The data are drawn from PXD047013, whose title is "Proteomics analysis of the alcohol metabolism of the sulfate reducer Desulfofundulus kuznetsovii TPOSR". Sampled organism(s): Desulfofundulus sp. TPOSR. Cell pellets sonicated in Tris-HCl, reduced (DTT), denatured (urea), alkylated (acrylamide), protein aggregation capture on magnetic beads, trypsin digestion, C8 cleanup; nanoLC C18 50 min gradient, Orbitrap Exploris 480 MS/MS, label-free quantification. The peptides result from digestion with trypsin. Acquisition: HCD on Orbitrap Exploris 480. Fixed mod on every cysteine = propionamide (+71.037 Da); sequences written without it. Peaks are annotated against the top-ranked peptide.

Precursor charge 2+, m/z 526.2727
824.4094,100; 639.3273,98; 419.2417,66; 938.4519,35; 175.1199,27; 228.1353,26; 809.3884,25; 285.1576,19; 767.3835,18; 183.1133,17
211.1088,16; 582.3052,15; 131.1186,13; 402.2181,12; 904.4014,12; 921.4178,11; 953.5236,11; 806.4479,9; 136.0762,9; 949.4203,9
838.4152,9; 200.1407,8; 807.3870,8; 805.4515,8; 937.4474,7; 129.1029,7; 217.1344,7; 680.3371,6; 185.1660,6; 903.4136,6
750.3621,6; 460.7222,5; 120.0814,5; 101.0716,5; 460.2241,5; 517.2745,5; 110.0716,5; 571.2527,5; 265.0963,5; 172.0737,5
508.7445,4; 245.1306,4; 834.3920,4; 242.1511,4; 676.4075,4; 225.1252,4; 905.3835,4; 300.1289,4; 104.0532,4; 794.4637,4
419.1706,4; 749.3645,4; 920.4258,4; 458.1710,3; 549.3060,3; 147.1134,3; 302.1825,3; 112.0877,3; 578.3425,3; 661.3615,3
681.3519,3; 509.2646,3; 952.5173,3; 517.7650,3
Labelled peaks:
101.0716 imm. Q
112.0877 imm. R-NH3
120.0814 imm. F
136.0762 imm. Y
172.0737 internal NG
175.1199 y1
200.1407 a2
211.1088 b2-NH3
217.1344 internal PF-CO
228.1353 b2
245.1306 internal PF
285.1576 b3
300.1289 internal NGQ
402.2181 y3-NH3
419.2417 y3
582.3052 y4
639.3273 y5
750.3621 y6-NH3
767.3835 y6
807.3870 y7-NH3
824.4094 y7
921.4178 y8-NH3
938.4519 y8
Match: LNGQGYPFR
Estimated confidence: 0.99
Not ruled out: n/a
Mods: none; Molecular formula: C48H70N14O13; Calculated monoisotopic mass: 1050.5247 Da; Precursor mass error: +5.9 ppm; From protein: HD domain-containing protein (SAMN02745219_00186, A0A1M6ALR8); Precursor neutral mass: 1050.531 Da